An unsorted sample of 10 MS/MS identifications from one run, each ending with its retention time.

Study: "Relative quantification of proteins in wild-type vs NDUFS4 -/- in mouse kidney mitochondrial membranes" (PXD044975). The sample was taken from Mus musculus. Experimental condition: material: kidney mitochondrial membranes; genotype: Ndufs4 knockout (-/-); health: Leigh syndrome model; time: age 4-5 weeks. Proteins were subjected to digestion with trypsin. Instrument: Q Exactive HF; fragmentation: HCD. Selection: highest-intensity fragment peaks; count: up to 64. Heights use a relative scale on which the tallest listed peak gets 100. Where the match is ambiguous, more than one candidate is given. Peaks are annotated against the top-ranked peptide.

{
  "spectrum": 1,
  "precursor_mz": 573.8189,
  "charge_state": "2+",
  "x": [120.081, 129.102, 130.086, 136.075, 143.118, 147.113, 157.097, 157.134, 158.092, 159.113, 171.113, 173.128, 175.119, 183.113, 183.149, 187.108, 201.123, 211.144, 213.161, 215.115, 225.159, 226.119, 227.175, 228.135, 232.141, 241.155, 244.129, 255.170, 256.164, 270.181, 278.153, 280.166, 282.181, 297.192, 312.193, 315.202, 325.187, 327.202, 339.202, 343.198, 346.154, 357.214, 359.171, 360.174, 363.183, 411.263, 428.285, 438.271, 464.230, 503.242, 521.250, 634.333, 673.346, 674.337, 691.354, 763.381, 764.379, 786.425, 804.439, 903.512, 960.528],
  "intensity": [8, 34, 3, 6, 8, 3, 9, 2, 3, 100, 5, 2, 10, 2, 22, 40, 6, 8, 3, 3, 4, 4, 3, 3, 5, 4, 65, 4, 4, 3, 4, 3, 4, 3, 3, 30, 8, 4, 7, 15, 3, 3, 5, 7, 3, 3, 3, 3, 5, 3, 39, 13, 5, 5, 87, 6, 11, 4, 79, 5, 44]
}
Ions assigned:
129.10	internal-VG-CO
143.12	internal-LG-CO
157.10	internal-VG
158.09	y(1)-NH3+
159.11	a(2)+
171.11	internal-LG
175.12	y(1)+
187.11	b(2)+
213.16	internal-VL
215.12	y(2)-NH3+
226.12	b(3)-H2O+
228.14	internal-GLG
232.14	y(2)+
244.13	b(3)+
256.16	internal-VGV
270.18	internal-GVL
315.20	a(4)+
325.19	b(4)-H2O+
327.20	internal-GVLG
343.20	b(4)+
346.15	y(3)-NH3+
363.18	y(3)+
438.27	b(5)-H2O+
464.23	y(4)+
503.24	y(5)-H2O+
521.25	y(5)+
634.33	y(6)+
673.35	y(7)-H2O+
691.35	y(7)+
786.43	y(8)-H2O+
804.44	y(8)+
903.51	y(9)+
960.53	y(10)+
Top hit: SVGVLGLGTMGR
ID confidence: firm
RT: 40.9 min

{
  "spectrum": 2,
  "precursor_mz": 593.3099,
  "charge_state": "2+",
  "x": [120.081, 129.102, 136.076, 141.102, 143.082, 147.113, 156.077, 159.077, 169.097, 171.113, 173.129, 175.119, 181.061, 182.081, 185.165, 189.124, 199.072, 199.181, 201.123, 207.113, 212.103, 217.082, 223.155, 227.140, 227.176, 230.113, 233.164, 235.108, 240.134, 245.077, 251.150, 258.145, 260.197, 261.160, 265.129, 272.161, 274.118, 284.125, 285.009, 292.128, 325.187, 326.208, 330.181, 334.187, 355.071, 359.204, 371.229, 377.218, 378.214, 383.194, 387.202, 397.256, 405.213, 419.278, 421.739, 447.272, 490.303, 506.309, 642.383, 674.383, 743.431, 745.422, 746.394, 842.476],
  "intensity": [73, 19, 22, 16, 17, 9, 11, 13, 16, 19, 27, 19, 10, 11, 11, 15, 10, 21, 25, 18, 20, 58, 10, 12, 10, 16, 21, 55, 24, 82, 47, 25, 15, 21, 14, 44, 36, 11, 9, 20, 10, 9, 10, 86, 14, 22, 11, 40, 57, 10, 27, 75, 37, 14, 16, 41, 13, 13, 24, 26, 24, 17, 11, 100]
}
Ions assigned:
175.12	y(1)+
217.08	a(2)+
245.08	b(2)+
421.74	y(8)++
674.38	y(6)+
745.42	y(7)+
842.48	y(8)+
Top hit: DEVPASIDALR
ID confidence: firm
RT: 37.3 min

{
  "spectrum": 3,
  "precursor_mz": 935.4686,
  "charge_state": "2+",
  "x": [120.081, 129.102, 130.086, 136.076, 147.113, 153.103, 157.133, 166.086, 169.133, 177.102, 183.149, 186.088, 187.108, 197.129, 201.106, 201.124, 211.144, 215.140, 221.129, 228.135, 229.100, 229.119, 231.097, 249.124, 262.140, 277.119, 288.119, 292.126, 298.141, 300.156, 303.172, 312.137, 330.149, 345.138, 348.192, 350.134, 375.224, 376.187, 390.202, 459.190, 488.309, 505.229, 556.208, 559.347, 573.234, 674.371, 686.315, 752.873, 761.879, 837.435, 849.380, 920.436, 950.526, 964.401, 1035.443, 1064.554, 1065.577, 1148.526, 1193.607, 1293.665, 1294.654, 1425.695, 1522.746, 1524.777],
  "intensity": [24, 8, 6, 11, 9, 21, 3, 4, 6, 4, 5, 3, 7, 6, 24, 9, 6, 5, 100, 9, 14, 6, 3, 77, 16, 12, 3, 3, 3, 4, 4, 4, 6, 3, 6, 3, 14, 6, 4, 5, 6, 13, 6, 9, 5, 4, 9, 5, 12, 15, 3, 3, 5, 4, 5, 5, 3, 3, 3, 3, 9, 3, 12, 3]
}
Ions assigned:
120.08	F immonium
129.10	y(1)-H2O+
130.09	y(1)-NH3+
136.08	Y immonium
147.11	y(1)+
169.13	internal-VP-CO
197.13	internal-VP
201.11	internal-PM-CO
201.12	internal-ID-CO
221.13	a(2)+
228.14	internal-NI
229.10	internal-PM
229.12	internal-ID
231.10	internal-TE
249.12	b(2)+
262.14	y(2)+
300.16	internal-N[+0.9840]AI
312.14	internal-PMT-H2O
330.15	internal-PMT
345.14	internal-TEN
348.19	b(3)+
350.13	internal-YN[+0.9840]A
375.22	y(3)+
459.19	internal-PMTE
488.31	y(4)+
559.35	y(5)+
573.23	internal-PMTEN
674.37	y(6)+
686.32	internal-PMTENI
752.87	y(13)-H2O++
761.88	y(13)++
837.44	y(7)+
950.53	y(8)+
1064.55	y(9)+
1193.61	y(10)+
1294.65	y(11)+
1425.70	y(12)+
1522.75	y(13)+
Top hit: TFVPMTENIYN[+0.9840]AIIDK
ID confidence: firm
RT: 61.8 min

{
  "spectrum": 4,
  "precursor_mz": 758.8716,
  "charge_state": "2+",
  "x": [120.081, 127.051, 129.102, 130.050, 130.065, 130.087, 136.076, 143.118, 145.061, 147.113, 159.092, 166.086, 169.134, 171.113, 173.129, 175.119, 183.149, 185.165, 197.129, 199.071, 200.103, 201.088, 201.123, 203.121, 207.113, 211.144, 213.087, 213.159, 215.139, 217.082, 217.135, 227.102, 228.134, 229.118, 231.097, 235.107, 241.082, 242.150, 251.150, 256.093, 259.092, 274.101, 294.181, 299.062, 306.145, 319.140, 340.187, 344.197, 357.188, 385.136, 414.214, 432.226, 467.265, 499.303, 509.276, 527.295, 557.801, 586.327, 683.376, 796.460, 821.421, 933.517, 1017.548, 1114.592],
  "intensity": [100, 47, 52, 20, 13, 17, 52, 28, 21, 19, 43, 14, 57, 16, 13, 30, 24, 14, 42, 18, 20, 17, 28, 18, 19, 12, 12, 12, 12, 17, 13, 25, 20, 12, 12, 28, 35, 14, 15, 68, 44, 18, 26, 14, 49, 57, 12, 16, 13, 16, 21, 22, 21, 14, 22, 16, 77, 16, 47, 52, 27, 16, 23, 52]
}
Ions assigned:
120.08	F immonium
127.05	b(2)-H2O+
136.08	Y immonium
145.06	b(2)+
256.09	b(3)-H2O+
274.10	b(3)+
294.18	internal-PPV
319.14	y(2)+
344.20	internal-PVF
385.14	b(4)-H2O+
414.21	y(3)-H2O+
432.23	y(3)+
509.28	y(8)++
557.80	y(9)++
586.33	internal-PVFLE
683.38	internal-PPVFLE
821.42	y(6)+
1017.55	y(8)+
1114.59	y(9)+
Top hit: GSEEPPVFLEIHY
ID confidence: firm
RT: 54.2 min

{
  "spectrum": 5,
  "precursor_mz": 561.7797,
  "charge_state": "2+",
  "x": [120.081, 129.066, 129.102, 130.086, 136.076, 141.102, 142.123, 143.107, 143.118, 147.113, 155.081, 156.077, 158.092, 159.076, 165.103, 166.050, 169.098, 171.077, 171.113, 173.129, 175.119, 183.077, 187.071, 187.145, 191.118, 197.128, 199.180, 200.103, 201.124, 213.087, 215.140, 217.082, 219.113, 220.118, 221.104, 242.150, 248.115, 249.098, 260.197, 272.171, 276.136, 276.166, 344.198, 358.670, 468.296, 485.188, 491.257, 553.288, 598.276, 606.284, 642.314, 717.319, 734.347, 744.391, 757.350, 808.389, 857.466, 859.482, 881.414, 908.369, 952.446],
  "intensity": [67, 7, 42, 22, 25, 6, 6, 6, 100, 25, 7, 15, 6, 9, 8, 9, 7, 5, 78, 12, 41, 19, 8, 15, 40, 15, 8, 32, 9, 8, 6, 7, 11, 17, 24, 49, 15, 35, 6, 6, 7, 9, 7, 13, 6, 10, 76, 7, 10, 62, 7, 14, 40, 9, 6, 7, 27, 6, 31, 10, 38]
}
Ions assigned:
120.08	F immonium
143.12	a(2)+
158.09	y(1)-NH3+
171.11	b(2)+
175.12	y(1)+
191.12	internal-AF-CO
219.11	internal-AF
242.15	b(3)+
276.14	internal-FQ
276.17	y(2)+
358.67	y(6)-H2O++
491.26	y(4)+
606.28	y(5)+
717.32	y(6)-NH3+
734.35	y(6)+
881.41	y(7)+
952.45	y(8)+
Top hit: AVAFQN[+0.9840]SQTR
ID confidence: firm
RT: 16.8 min

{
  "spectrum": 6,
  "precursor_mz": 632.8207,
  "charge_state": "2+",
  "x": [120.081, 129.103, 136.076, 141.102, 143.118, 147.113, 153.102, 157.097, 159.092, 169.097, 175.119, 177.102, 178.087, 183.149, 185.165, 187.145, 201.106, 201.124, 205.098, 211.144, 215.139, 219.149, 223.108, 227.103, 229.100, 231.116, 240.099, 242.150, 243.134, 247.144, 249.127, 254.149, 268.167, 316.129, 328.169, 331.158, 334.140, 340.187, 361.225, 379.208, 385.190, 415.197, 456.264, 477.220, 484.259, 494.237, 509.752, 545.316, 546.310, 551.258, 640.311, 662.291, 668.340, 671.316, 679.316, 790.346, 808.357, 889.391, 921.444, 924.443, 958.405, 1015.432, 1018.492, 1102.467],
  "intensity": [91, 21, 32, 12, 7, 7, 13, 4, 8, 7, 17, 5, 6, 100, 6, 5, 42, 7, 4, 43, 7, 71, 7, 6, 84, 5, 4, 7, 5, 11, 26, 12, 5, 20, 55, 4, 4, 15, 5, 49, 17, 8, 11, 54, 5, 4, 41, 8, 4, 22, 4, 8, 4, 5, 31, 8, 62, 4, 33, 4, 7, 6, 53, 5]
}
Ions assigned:
120.08	F immonium
175.12	y(1)+
177.10	internal-GF-CO
183.15	internal-PL-CO
205.10	internal-GF
211.14	internal-PL
215.14	internal-LE-CO
219.15	a(2)+
243.13	internal-LE
247.14	b(2)+
331.16	y(6)-H2O++
340.19	internal-PLE
379.21	y(3)+
494.24	y(4)+
509.75	y(9)++
551.26	y(5)+
662.29	y(6)-NH3+
679.32	y(6)+
790.35	y(7)-H2O+
808.36	y(7)+
921.44	y(8)+
1018.49	y(9)+
Top hit: FVPLEQGDGFR
ID confidence: firm
RT: 37.6 min

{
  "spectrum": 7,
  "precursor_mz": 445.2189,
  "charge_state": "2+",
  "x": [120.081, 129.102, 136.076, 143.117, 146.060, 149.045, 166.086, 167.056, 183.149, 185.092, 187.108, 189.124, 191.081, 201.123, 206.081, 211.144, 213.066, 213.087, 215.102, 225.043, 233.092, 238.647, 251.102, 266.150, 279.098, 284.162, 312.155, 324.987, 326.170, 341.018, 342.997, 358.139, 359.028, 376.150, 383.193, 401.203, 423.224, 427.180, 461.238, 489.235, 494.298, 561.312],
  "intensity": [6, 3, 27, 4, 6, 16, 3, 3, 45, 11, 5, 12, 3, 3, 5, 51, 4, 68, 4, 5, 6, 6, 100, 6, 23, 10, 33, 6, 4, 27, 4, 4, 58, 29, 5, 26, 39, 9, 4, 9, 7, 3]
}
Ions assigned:
136.08	Y immonium
189.12	y(2)+
251.10	a(2)+
279.10	b(2)+
312.16	internal-PDV
326.17	internal-LPD
358.14	b(3)-H2O+
376.15	b(3)+
383.19	y(4)-H2O+
401.20	y(4)+
423.22	internal-PLPD
461.24	a(4)+
489.24	b(4)+
Top hit: DYPLPDVA
ID confidence: good
RT: 44.8 min

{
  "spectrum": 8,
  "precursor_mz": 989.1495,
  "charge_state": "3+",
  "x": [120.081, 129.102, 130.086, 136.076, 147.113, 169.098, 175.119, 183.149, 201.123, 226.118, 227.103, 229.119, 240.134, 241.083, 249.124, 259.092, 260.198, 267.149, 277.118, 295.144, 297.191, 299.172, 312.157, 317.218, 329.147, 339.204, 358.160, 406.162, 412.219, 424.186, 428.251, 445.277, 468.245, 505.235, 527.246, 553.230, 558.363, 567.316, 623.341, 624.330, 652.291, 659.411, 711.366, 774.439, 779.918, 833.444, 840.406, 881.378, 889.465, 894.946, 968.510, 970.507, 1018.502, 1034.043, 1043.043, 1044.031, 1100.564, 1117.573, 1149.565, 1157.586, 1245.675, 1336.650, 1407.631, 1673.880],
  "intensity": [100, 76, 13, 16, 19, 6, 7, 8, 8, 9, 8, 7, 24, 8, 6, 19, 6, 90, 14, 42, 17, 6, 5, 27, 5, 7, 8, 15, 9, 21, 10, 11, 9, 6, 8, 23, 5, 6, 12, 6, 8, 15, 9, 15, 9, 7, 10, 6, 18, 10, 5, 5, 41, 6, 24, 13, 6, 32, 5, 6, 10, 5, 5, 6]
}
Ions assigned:
120.08	F immonium
129.10	y(1)-H2O+
130.09	y(1)-NH3+
147.11	y(1)+
169.10	internal-PA
201.12	internal-EV-CO
229.12	internal-EV
241.08	internal-EE-H2O
249.12	internal-FE-CO
259.09	internal-EE
260.20	y(2)+
267.15	a(2)+
277.12	internal-FE
295.14	b(2)+
297.19	internal-PAK
299.17	internal-LQG
317.22	y(3)+
329.15	internal-VND
358.16	internal-EEV
406.16	internal-FEE
412.22	internal-DPAK
424.19	b(3)+
428.25	y(4)-NH3+
445.28	y(4)+
505.24	internal-FEEV
527.25	internal-PAKN[+0.9840]D
553.23	b(4)+
558.36	y(5)+
623.34	y(11)++
652.29	b(5)+
659.41	y(6)+
774.44	y(7)+
779.92	y(14)++
881.38	b(7)+
889.47	y(8)+
894.95	y(16)++
1018.50	y(9)+
1034.04	y(19)-H2O++
1043.04	y(19)++
1100.56	y(20)++
1117.57	y(10)+
1157.59	y(21)++
1245.68	y(11)+
1407.63	b(12)+
1673.88	y(15)+
Top hit: FFEEVNDPAKN[+0.9840]DALEKVEDDTLQGLK
ID confidence: good
RT: 53.6 min

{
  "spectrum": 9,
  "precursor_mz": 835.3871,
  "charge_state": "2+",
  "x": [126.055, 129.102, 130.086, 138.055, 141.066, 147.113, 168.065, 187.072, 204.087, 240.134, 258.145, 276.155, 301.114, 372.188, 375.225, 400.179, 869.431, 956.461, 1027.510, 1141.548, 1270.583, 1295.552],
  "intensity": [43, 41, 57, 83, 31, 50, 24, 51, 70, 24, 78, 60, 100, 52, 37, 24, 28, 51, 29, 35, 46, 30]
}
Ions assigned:
129.10	y(1)-H2O+
130.09	y(1)-NH3+
147.11	y(1)+
187.07	b(2)+
258.15	y(2)-H2O+
276.16	y(2)+
301.11	b(3)+
372.19	a(4)+
375.23	y(3)+
400.18	b(4)+
869.43	y(7)+
956.46	y(8)+
1027.51	y(9)+
1141.55	y(10)+
1270.58	y(11)+
1295.55	b(12)+
Top hit: GENVENASHEEVVEK
ID confidence: firm
RT: 17.5 min

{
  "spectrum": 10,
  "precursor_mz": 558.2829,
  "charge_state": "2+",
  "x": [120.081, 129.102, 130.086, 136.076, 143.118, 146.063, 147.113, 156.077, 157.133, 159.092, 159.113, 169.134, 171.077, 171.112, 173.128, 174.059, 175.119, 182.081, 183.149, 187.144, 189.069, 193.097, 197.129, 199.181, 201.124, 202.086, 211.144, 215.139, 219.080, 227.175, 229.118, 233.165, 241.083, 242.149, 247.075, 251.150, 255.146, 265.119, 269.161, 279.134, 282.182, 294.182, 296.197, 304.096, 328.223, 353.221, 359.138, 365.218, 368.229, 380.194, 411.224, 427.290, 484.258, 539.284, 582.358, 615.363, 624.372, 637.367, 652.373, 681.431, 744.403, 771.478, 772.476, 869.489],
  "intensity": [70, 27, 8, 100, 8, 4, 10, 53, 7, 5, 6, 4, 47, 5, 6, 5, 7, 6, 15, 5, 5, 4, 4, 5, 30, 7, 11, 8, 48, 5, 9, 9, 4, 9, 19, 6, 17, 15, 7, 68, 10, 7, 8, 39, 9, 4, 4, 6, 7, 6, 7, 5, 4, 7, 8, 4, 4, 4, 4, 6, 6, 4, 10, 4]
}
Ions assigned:
156.08	y(1)+
219.08	a(2)+
247.08	b(2)+
255.15	y(2)+
304.10	b(3)+
328.22	internal-TIL
368.23	y(3)+
427.29	internal-VTIL
582.36	y(5)+
681.43	y(6)+
869.49	y(8)+
Top hit: DMGMVTILVH
ID confidence: firm
RT: 50.5 min